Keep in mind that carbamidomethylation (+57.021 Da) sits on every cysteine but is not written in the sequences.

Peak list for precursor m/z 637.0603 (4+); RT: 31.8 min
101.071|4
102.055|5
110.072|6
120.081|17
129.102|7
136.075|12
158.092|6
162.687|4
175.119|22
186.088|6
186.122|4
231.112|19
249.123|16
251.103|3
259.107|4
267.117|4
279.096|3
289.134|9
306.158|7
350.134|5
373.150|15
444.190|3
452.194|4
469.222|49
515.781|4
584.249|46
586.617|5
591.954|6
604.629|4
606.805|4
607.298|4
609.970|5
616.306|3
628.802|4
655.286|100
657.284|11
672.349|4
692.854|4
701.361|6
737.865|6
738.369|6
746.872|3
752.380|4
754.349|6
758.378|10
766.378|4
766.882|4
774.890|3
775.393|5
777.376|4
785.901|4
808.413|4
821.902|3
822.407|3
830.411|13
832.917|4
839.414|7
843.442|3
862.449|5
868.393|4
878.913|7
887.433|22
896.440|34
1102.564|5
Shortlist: {"EFNAEVHRKHIMGQNVADYMR": 0.90}
Modifications: none
Chemical formula: C109H169N35O32S2
Monoisotopic mass: 2544.2114 Da
Error: +0.3 ppm
Cleavages seen: 9 of 20
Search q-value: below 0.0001
Species: Homo sapiens
Assigned peaks:
* 101.071 = imm Q
* 102.055 = a1
* 110.072 = imm H
* 120.081 = imm F
* 136.075 = imm Y
* 158.092 = y1-NH3
* 175.119 = y1
* 186.088 = internal NA
* 249.123 = a2
* 251.103 = internal DY-CO
* 259.107 = b2-H2O
* 279.096 = internal DY
* 289.134 = y2-NH3
* 306.158 = y2
* 350.134 = internal ADY
* 373.150 = b3-H2O
* 444.190 = b4-H2O
* 452.194 = y3-NH3
* 469.222 = y3
* 584.249 = y4
* 616.306 = b10-NH3²⁺
* 655.286 = y5
* 672.349 = b11-H2O²⁺
* 737.865 = b12-H2O²⁺
* 738.369 = b12-NH3²⁺
* 746.872 = b12²⁺
* 754.349 = y6
* 766.378 = b13-H2O²⁺
* 766.882 = b13-NH3²⁺
* 775.393 = b13²⁺
* 830.411 = b14-H2O²⁺
* 839.414 = b14²⁺
* 868.393 = y7
* 887.433 = b15-H2O²⁺
* 896.440 = b15²⁺

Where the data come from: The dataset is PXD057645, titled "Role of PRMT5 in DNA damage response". Derived from Homo sapiens. The sample was digested using trypsin. Spectra from Orbitrap Exploris 240, fragmentation method HCD.